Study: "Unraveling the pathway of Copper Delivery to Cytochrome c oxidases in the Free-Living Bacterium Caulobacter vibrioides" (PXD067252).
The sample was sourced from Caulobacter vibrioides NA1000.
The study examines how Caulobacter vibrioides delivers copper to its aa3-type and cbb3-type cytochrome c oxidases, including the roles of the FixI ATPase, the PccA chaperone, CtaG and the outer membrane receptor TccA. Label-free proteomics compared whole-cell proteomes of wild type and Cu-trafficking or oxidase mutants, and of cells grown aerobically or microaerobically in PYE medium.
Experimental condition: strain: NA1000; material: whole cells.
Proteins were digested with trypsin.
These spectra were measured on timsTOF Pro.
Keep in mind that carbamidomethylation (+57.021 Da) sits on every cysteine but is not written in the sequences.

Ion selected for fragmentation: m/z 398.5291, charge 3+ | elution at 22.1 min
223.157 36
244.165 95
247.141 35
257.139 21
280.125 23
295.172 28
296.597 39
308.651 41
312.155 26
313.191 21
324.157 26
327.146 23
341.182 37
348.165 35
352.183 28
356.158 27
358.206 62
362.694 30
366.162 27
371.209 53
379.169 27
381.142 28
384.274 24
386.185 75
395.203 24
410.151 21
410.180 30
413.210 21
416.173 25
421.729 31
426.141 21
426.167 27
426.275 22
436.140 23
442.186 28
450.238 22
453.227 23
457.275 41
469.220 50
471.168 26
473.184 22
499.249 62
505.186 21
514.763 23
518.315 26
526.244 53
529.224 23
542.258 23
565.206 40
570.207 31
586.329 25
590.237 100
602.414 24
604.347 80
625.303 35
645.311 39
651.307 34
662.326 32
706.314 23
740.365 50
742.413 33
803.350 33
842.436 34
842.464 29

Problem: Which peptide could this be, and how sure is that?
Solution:
* FGM[Oxidation]THFVNPK (confidence 99%)

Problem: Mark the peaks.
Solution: 244.165 [y2+] | 358.206 [y3+] | 457.275 [y4+] | 604.347 [y5+] | 371.209 [y6++] | 842.464 [y7+] | 421.729 [y7++] | 590.237 [b5+] | 341.182 [y3-NH3+] | 362.694 [y6-NH3++] | 413.210 [y7-NH3++] | 514.763 [y9-H2O++] | 386.185 [THF internal]